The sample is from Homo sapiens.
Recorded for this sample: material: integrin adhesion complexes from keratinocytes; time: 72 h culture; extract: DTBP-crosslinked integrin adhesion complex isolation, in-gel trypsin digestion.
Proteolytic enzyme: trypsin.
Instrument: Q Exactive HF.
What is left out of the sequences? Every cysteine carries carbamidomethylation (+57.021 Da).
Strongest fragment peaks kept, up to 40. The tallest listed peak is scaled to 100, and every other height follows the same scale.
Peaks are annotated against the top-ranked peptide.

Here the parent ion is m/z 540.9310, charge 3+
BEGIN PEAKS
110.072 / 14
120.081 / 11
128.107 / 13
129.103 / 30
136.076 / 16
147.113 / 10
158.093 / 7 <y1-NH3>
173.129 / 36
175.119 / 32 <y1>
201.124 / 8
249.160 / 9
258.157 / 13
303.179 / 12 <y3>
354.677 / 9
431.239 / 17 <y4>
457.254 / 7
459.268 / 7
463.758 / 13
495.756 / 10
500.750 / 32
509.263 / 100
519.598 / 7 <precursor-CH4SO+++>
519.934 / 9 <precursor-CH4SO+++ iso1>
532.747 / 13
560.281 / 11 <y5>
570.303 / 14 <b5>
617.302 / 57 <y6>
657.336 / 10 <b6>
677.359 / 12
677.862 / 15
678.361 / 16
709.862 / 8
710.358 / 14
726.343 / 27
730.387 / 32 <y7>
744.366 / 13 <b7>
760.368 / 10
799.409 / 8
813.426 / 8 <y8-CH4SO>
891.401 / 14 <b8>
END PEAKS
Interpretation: DRLGQSSM[Oxidation]LGEQGAR (99%)
Mods: oxidation on M8
Calculated monoisotopic mass: 1619.7686 Da
Precursor mass error: +1.6 ppm
Protein match: Laminin subunit beta-3 (LAMB3, Q13751)
Position in protein: 1090-1104
Organism: Homo sapiens